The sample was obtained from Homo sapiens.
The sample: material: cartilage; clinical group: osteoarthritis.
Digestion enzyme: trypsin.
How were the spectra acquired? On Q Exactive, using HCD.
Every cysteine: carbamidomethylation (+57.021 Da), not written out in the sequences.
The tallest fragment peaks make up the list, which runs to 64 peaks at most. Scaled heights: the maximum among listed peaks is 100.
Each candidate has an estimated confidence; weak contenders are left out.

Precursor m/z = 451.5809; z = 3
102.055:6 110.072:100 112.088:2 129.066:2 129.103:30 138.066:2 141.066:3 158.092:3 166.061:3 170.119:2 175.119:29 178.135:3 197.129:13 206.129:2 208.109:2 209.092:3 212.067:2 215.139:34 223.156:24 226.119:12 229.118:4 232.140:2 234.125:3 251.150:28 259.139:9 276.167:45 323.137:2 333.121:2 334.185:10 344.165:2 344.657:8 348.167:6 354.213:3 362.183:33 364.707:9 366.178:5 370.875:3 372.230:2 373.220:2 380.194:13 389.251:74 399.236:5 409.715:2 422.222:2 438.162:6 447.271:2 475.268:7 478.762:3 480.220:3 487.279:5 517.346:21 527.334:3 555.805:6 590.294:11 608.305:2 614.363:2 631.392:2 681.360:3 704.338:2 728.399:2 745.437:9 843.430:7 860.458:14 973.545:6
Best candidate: ELHLDNNKLTR
Estimated probability: 0.99
Formula: C57H97N19O19
Matched intensity: 79%
Cleavages seen: 9 of 10
Protein: Decorin (DCN, P07585)
Location: 273-283
Protein's organism: Homo sapiens
Assignments: 175.119 (y1); 276.167 (y2); 389.251 (y3); 517.346 (y4); 631.392 (y5); 745.437 (y6); 373.220 (y6++); 860.458 (y7); 973.545 (y8); 487.279 (y8++); 555.805 (y9++); 370.875 (y9+++); 380.194 (b3); 608.305 (b5); 158.092 (y1-NH3); 259.139 (y2-NH3); 614.363 (y5-NH3); 364.707 (y6-NH3++); 843.430 (y7-NH3); 422.222 (y7-NH3++); 478.762 (y8-NH3++); 362.183 (b3-H2O); 475.268 (b4-H2O); 590.294 (b5-H2O); 704.338 (b6-H2O); 102.055 (a1); 215.139 (a2); 223.156 (LH-CO internal); 229.118 (LD internal); 251.150 (LH internal); 366.178 (HLD internal); 480.220 (HLDN internal); 110.072 (imm. H); 112.088 (imm. R-NH3)